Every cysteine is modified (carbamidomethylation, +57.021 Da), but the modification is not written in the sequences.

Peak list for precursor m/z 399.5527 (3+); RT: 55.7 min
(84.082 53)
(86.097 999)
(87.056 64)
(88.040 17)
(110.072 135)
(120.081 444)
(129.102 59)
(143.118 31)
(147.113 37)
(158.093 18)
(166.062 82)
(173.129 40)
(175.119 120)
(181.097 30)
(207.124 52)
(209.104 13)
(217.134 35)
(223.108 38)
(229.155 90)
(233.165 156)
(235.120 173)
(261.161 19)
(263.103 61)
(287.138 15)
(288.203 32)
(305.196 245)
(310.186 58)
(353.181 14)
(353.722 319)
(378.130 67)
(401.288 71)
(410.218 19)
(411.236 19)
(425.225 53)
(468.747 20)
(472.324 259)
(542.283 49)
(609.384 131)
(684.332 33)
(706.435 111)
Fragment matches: 86.097 = Imm-L/I, 88.040 = Imm-D, 110.072 = Imm-H, 120.081 = Imm-F, 158.093 = y1-17, 175.119 = y1, 207.124 = internal-PH-28, 209.104 = internal-HA, 233.165 = a2, 235.120 = internal-PH, 261.161 = b2, 263.103 = internal-FD, 288.203 = y2, 305.196 = y5^2, 353.722 = y6^2, 378.130 = internal-FDD, 401.288 = y3, 411.236 = y7^2, 468.747 = y8^2, 472.324 = y4, 542.283 = y9^2, 609.384 = y5, 706.435 = y6
What it could be:
* IFDDPHALIR (99%)
Modifications: none
Calculated monoisotopic mass: 1195.6350 Da
Mass error: +1.1 ppm
Intensity explained: 82%
Bonds covered: 9 of 9
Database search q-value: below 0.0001
From protein: Inositol 2-dehydrogenase (iolG, A1B2N1)
Location: 54-63
Organism: Paracoccus denitrificans
Order taken from the database: none

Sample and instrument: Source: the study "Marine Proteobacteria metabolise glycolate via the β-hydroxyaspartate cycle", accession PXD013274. The analysed material came from Paracoccus denitrificans PD1222. The study asks how marine Proteobacteria assimilate glyoxylate derived from glycolate, and proposes the β-hydroxyaspartate cycle. The proteome of Paracoccus denitrificans grown on glycolate was compared with growth on succinate, with four replicate cultures per carbon source. Mid-exponential cells in minimal medium with succinate or glycolate; SDS lysis with heat and sonication, TCEP reduction, iodoacetamide alkylation, SP3 cleanup, trypsin digestion, C18 desalting; LC-MS/MS on Q Exactive. Experimental condition: strain: PD1222; material: cells; time: mid-exponential phase; extract: SDS lysate, tryptic peptides (SP3). Enzyme: trypsin. Data acquired on Q Exactive.